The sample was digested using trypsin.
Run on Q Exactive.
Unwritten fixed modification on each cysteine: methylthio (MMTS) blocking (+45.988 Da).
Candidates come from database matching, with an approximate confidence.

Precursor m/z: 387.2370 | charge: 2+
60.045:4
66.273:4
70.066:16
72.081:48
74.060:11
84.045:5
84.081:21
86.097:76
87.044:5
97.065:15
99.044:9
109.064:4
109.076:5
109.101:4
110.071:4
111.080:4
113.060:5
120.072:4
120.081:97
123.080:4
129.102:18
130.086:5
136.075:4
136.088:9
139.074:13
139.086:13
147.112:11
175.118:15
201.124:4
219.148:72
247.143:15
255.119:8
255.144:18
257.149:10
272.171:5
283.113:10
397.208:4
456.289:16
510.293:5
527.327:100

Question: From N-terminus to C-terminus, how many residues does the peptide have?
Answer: 7 residues long.

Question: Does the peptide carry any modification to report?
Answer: No modification to report.

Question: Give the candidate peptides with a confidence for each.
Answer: FVAALPR
Est. probability: 0.95
Alternative assignments: none in contention

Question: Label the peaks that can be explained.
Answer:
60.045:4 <n/a>
66.273:4 <n/a>
70.066:16 <imm. P>
72.081:48 <imm. V>
74.060:11 <n/a>
84.045:5 <n/a>
84.081:21 <n/a>
86.097:76 <imm. L/I>
87.044:5 <n/a>
97.065:15 <n/a>
99.044:9 <n/a>
109.064:4 <n/a>
109.076:5 <n/a>
109.101:4 <n/a>
110.071:4 <n/a>
111.080:4 <n/a>
113.060:5 <n/a>
120.072:4 <n/a>
120.081:97 <imm. F>
123.080:4 <n/a>
129.102:18 <n/a>
130.086:5 <n/a>
136.075:4 <n/a>
136.088:9 <n/a>
139.074:13 <n/a>
139.086:13 <n/a>
147.112:11 <n/a>
175.118:15 <y1>
201.124:4 <n/a>
219.148:72 <a2>
247.143:15 <b2>
255.119:8 <n/a>
255.144:18 <y2-17>
257.149:10 <n/a>
272.171:5 <y2>
283.113:10 <n/a>
397.208:4 <n/a>
456.289:16 <y4>
510.293:5 <n/a>
527.327:100 <y5>

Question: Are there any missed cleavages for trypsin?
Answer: It has none.

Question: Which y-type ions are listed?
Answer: y1, y2, y4 and y5.

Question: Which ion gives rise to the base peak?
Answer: mz=527.327; ion=y5; description=the last 5 residues (AALPR), charge 1+

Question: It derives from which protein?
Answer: Rab guanine nucleotide exchange factor SEC2 (SEC2, P17065), residues 229 to 235.